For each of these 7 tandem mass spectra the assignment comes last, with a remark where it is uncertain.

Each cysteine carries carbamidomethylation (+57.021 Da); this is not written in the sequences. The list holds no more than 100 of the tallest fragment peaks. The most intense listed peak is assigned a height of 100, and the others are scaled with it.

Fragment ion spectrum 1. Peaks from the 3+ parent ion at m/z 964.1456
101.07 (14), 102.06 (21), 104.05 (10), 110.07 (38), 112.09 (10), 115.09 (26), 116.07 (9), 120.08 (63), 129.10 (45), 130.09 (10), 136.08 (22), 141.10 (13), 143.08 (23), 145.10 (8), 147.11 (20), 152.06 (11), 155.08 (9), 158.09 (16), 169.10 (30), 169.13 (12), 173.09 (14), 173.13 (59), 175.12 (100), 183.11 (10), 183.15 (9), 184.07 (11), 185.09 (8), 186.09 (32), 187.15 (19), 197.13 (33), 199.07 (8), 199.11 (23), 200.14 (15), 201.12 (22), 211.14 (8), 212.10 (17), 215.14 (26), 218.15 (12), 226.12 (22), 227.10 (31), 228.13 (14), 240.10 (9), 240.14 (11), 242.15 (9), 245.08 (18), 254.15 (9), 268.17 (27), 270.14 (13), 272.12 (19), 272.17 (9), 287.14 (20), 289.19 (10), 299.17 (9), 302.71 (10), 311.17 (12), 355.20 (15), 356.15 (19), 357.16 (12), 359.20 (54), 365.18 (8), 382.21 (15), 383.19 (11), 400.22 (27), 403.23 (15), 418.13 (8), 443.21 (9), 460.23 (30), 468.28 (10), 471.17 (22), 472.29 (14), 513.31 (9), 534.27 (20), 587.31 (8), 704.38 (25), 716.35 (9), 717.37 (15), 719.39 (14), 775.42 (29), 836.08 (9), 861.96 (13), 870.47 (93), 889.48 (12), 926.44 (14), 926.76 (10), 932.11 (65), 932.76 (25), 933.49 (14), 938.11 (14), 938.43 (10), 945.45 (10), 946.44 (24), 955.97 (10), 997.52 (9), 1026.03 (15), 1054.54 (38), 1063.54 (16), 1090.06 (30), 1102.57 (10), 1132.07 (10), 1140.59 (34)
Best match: LTANLTAGGGAGS(+79.97)PPRQPYSTSTISLHR
Conf.: fairly confident, 90%
Other possibilities: none found
Peak labels:
mz,ion
175.12,y1
870.47,y15^2
110.07,Imm-H
1054.54,y21-H3PO4^2
1140.59,y23-H3PO4^2
197.13,b2-H2O
186.09,AGG internal
1090.06,y22-H3PO4^2
268.17,b3-H2O
400.22,b4
215.14,b2
136.08,Imm-Y
287.14,TAN internal
187.15,a2
158.09,y1-NH3
1026.03,y20-H3PO4^2
355.20,y6-NH3^2
382.21,b4-H2O
933.49,y17-H3PO4^2
101.07,Imm-Q
383.19,b4-NH3
112.09,Imm-R-NH3
945.45,b19^2
997.52,y19-H3PO4^2
299.17,ANL internal

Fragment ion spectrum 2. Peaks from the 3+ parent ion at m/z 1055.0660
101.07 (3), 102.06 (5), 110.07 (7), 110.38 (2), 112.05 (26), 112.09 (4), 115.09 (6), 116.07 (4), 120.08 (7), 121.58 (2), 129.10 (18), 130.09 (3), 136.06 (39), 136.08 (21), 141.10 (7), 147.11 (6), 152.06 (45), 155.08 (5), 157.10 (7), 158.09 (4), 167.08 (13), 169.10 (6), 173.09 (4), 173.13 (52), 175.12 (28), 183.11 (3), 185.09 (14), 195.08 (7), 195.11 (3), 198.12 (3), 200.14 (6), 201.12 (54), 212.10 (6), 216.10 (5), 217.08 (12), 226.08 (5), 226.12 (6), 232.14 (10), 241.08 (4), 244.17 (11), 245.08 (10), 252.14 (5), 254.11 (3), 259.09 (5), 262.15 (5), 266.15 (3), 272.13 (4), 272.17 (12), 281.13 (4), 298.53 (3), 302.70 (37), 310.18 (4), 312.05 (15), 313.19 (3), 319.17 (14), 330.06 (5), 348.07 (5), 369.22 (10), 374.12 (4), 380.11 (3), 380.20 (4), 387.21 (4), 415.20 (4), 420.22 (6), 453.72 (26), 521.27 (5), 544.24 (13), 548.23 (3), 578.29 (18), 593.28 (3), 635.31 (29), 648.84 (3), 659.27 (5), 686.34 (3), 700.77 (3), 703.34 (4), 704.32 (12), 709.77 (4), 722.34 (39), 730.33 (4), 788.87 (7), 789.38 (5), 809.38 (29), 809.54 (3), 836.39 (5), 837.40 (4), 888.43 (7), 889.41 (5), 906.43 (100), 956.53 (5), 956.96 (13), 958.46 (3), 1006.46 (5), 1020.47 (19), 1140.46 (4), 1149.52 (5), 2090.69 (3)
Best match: SIAPPGYEDLS(+79.97)DS(+79.97)DYDEENPSSGGTTSGR
Conf.: doubtful, 30%
Other possibilities: SIAPPGYEDLS(+79.97)DSDY(+79.97)DEENPSSGGTTSGR (doubtful, 20%); SIAPPGY(+79.97)EDLS(+79.97)DSDYDEENPSSGGTTSGR (doubtful, 15%); SIAPPGY(+79.97)EDLSDSDY(+79.97)DEENPSSGGTTSGR (doubtful, 15%)
Same sequence; the site is what is uncertain.
Peak labels, taking the likeliest candidate:
mz,ion
906.43,y10
201.12,b2
173.13,a2
722.34,y8
635.31,y7
809.38,y9
175.12,y1
453.72,y10^2
136.08,Imm-Y
1020.47,y11
578.29,y6
319.17,y3
185.09,PS internal
167.08,PS-H2O internal
544.24,PPGYE internal
217.08,ED-CO internal
704.32,y8-H2O
244.17,a3
232.14,y2
245.08,ED internal
141.10,AP-CO internal
888.43,y10-H2O
157.10,PS-CO internal
212.10,NP internal
169.10,AP internal
420.22,y4
216.10,GGT internal
521.27,y5
659.27,PPGYED internal
889.41,y10-NH3
1149.52,y12
259.09,EE internal
155.08,PG internal
252.14,y5-H2O^2
102.06,Imm-E
241.08,EE-H2O internal
158.09,y1-NH3
374.12,DEE internal
415.20,PPGY internal
112.09,Imm-R-NH3
272.13,PSS internal
266.15,APP internal
183.11,b2-H2O
686.34,b7
195.11,PP internal
254.11,PSS-H2O internal

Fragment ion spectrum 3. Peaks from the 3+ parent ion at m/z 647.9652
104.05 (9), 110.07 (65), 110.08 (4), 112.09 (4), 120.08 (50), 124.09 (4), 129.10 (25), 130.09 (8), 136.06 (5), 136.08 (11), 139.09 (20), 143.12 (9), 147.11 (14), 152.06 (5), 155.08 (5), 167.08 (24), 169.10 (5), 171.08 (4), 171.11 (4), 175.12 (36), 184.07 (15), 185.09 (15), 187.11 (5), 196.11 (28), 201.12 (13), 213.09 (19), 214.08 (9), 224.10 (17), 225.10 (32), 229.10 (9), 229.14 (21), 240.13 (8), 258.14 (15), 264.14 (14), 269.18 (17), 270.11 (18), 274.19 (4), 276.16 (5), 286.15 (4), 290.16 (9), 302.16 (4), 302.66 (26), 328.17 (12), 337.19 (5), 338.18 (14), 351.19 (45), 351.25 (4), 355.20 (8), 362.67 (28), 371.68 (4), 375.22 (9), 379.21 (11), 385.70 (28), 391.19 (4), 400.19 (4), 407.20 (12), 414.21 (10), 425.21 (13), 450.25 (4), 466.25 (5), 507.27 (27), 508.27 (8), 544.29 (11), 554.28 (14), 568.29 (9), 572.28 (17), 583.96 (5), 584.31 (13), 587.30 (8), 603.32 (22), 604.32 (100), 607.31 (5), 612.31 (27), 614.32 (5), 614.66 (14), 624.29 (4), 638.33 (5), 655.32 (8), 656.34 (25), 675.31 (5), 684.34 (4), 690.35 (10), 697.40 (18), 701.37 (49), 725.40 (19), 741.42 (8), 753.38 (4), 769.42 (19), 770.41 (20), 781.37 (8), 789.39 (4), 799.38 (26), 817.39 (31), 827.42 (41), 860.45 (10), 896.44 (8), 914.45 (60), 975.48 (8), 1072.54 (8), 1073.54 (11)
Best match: HSISFTSGLSGS(+79.97)PPGAGFR
Conf.: confident, 99%
Other possibilities: none found
Peak labels:
mz,ion
604.32,y6
110.07,Imm-H
914.45,y10-H3PO4
120.08,Imm-F
701.37,y7
351.19,y7^2
827.42,y9-H3PO4
175.12,y1
225.10,b2
817.39,b8
385.70,y8-H3PO4^2
507.27,y5
302.66,y6^2
799.38,b8-H2O
572.28,b5
258.14,SGL internal
554.28,b5-H2O
338.18,b3
425.21,b4
201.12,SI internal
328.17,b6-H2O^2
407.20,b4-H2O
544.29,a5
379.21,y3
414.21,y9-H3PO4^2
143.12,GL-CO internal
587.30,y6-NH3
655.32,b6-H2O
240.13,SGL-H2O internal
155.08,PG internal
450.25,y4
112.09,Imm-R-NH3
789.39,a8
400.19,b8-H2O^2
684.34,y7-NH3
371.68,b7-H2O^2
171.11,GL internal

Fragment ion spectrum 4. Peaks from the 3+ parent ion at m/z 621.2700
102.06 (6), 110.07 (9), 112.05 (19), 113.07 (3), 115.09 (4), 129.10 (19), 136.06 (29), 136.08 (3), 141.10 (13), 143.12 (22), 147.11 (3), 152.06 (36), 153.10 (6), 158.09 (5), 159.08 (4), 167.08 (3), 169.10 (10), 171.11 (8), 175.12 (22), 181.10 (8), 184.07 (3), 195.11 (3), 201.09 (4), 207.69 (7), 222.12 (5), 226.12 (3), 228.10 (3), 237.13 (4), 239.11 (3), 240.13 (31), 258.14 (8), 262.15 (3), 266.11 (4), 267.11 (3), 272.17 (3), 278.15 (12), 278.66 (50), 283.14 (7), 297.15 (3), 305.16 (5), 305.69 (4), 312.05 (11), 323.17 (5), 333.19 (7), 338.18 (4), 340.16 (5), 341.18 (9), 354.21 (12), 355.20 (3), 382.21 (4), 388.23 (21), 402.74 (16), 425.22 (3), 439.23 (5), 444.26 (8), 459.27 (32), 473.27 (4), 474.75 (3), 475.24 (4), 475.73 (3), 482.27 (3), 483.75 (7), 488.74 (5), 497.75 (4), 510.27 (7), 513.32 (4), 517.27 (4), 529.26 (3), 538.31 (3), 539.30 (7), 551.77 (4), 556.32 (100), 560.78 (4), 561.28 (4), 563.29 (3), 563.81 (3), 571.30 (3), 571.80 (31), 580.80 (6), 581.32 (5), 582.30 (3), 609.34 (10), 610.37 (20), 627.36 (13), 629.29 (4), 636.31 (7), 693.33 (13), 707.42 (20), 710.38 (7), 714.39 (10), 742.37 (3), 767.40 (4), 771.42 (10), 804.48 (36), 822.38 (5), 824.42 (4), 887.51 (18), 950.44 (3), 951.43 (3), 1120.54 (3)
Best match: SDSKAS(+79.97)AIAEEGPNYSR
Conf.: leaning, 65%
Other possibilities: S(+79.97)DSKASAIAEEGPNYSR (doubtful, 20%); SDS(+79.97)KASAIAEEGPNYSR (doubtful, 5%)
Same sequence; the site is what is uncertain.
Peak labels, taking the likeliest candidate:
mz,ion
175.12,y1
693.33,y6
636.31,y5
102.06,Imm-E
822.38,y7
158.09,y1-NH3
629.29,b7-H3PO4
201.09,b4-NH3^2
425.22,y3
136.08,Imm-Y
951.43,y8
262.15,y2
742.37,b8-H3PO4

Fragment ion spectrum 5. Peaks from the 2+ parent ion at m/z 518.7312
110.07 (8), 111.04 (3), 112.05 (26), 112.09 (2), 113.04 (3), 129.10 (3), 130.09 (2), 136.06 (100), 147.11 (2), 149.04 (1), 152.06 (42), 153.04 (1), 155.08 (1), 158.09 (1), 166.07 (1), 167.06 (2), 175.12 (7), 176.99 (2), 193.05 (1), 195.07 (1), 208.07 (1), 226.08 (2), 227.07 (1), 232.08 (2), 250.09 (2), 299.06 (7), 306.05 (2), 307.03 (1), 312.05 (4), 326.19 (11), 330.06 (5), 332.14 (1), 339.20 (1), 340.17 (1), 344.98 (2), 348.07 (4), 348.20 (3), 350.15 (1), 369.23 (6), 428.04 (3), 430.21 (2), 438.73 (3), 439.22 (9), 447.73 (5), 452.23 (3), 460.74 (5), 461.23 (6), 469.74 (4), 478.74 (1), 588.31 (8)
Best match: QDT(+79.97)SRPPR
Conf.: tentative, 50%
Other possibilities: QDTS(+79.97)RPPR (tentative, 40%)
Same sequence; the site is what is uncertain.
Peak labels, taking the likeliest candidate:
mz,ion
175.12,y1
369.23,y3
469.74,precursor-H3PO4^2
348.20,y6-H3PO4^2
112.09,Imm-R-NH3
226.08,b2-H2O
158.09,y1-NH3
227.07,b2-NH3

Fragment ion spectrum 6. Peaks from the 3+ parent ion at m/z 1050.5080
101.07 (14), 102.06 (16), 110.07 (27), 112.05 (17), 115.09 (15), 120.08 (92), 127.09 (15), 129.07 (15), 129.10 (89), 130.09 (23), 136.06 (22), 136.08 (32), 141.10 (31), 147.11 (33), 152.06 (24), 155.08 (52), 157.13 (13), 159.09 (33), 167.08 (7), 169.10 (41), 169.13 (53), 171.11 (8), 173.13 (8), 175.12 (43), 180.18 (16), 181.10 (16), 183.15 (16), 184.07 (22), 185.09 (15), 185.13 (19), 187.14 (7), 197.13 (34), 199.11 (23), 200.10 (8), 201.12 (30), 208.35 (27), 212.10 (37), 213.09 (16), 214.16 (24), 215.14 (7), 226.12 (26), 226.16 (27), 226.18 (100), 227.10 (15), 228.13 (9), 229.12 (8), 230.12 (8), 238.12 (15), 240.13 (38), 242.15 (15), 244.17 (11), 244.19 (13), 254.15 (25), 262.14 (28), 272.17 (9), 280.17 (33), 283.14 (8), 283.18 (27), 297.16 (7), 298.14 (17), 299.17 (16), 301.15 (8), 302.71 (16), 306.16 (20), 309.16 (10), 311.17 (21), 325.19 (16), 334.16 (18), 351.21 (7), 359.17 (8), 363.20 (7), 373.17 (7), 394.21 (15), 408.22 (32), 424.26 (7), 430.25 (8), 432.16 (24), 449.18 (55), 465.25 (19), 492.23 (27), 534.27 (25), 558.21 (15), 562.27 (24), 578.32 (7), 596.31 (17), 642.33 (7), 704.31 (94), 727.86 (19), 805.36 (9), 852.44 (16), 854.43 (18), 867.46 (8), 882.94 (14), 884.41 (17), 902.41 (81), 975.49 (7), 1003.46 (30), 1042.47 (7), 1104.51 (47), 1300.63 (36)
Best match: WFDIISNVAGALGPGVAT(+79.97)PVTTPTPDTEDK
Conf.: confident, 99%
Other possibilities: none found
Peak labels:
mz,ion
704.31,y6
120.08,Imm-F
129.10,y1-H2O
902.41,y8
449.18,b3
1104.51,y10
212.10,GPG internal
1300.63,y12
147.11,y1
159.09,Imm-W
1003.46,y9
262.14,y2
492.23,y4
534.27,a4
254.15,PGV internal
562.27,b4
130.09,y1-NH3
311.17,GPGV internal
306.16,a2
727.86,y14-H3PO4^2
334.16,b2
854.43,y17-H3PO4^2
884.41,y8-H2O
325.19,LGPG internal
299.17,VAGA internal
102.06,Imm-E
558.21,PDTED internal
242.15,GAL internal
882.94,y18-H3PO4^2
228.13,VAG internal
805.36,y7
283.14,SNV-H2O internal
301.15,SNV internal
200.10,AGA internal
975.49,b8
373.17,y3-H2O

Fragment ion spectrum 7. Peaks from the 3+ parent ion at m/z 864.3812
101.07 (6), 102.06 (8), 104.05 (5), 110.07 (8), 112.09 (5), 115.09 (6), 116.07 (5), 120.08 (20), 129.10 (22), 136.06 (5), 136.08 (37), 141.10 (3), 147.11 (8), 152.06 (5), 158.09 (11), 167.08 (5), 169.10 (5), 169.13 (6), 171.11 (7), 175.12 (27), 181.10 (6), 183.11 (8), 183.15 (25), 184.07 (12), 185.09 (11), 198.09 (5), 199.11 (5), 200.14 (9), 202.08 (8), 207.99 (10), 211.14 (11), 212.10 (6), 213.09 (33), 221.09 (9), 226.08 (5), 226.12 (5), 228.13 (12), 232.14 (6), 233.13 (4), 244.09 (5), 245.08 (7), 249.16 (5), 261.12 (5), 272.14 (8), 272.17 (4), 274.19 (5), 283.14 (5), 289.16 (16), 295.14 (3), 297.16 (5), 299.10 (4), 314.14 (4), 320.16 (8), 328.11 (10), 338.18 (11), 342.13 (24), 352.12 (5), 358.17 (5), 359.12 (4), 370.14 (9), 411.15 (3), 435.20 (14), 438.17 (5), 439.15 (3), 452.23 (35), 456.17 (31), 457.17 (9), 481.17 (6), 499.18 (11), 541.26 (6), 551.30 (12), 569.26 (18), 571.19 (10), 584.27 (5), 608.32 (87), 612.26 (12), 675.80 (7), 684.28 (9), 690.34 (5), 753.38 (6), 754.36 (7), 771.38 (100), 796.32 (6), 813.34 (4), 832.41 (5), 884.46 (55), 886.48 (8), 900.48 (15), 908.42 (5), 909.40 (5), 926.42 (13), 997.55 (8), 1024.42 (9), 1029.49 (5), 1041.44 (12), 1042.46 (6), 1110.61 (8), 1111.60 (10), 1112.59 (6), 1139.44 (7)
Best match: AGGS(+79.97)DELSNIDPDENLLYGVYGGR
Conf.: leaning, 65%
Other possibilities: AGGSDELS(+79.97)NIDPDENLLYGVYGGR (doubtful, 35%)
Same sequence; the site is what is uncertain.
Peak labels, taking the likeliest candidate:
mz,ion
771.38,y7
608.32,y6
884.46,y8
136.08,Imm-Y
452.23,y4
213.09,DP internal
456.17,PDEN internal
175.12,y1
342.13,PDE internal
569.26,PDENL internal
289.16,y3
435.20,y4-NH3
926.42,b10-H3PO4
1041.44,b11-H3PO4
184.07,SN-H2O internal
228.13,NI internal
612.26,b7-H3PO4
551.30,y5
158.09,a3
185.09,DP-CO internal
499.18,b6-H3PO4
328.11,DPD internal
1111.60,y10
200.14,NI-CO internal
370.14,b5-H3PO4
221.09,YG internal
320.16,YGV internal
202.08,SN internal
102.06,Imm-E
272.14,y3-NH3
997.55,y9
1139.44,b11
245.08,DE internal
101.07,a2
232.14,y2
832.41,y15-NH3^2
112.09,Imm-R-NH3
226.08,EN-H2O internal
244.09,EN internal
359.12,DEN internal
813.34,b9-H3PO4

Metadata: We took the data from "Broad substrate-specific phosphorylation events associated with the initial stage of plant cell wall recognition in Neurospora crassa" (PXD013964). Species of origin: Neurospora crassa. The protein sample was treated with trypsin for digestion. Run on Q Exactive.